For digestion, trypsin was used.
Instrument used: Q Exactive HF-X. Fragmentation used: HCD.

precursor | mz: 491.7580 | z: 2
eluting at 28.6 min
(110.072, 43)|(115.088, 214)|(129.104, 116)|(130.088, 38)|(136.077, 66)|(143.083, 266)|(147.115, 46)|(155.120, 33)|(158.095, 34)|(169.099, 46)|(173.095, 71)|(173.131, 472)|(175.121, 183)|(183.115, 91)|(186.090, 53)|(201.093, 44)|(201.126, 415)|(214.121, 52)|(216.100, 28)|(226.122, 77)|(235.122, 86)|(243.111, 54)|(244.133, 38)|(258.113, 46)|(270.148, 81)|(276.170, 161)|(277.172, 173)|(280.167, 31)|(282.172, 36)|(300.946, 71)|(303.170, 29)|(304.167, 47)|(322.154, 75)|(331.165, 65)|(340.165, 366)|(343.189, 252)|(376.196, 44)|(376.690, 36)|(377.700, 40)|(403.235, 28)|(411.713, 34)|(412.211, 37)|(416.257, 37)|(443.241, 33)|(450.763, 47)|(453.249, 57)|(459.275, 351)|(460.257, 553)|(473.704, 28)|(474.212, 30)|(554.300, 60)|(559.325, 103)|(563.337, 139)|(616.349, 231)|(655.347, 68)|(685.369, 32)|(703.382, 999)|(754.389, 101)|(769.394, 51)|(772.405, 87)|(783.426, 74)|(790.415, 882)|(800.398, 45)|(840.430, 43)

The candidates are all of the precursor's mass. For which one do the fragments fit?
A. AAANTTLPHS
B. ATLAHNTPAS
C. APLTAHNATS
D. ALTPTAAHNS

Candidate A. b and y ions with a match: 9 for A, 1 for B, 1 for C and 0 for D.

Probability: 0.99
Peak labels:
ion	m/z
y3	340.165
b2	143.083
a2	115.088
y3-H2O	322.154
y6	655.347
y5	554.300
y4	453.249
y2	243.111
b3	214.121
y7	769.394
y7-H2O++	376.196
y8	840.430
imm. H	110.072
y8-NH3++	412.211
y7-NH3++	376.690
y8-H2O++	411.713